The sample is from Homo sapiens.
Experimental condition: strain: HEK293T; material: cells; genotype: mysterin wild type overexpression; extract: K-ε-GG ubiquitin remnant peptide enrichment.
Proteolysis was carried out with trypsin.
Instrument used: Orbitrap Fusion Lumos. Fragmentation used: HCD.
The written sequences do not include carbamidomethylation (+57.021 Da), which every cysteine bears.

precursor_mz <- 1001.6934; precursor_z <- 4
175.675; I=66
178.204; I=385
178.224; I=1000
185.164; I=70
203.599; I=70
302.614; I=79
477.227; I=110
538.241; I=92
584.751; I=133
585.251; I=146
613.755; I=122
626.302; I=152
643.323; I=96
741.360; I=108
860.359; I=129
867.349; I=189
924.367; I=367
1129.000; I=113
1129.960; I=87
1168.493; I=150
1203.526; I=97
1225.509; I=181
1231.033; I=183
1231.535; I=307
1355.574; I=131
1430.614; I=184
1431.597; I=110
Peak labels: 477.227 y4 | 584.751 y11^2 | 585.251 y11^2 iso1 | 626.302 b7-17 | 643.323 b7 | 867.349 y8 | 924.367 y9 | 1129.000 y21^2 | 1168.493 y11 | 1225.509 y12 | 1231.033 y23^2 | 1231.535 y23^2 iso1 | 1355.574 b15-18 | 1430.614 b16
Rank 1: GIGMGNIGPAGMGMEGIGFGINK(gg)MGGMEGPFGGGM(ox)ENMGR, 0.55 or anything else, 0.45
Precursor neutral mass: 4002.744 Da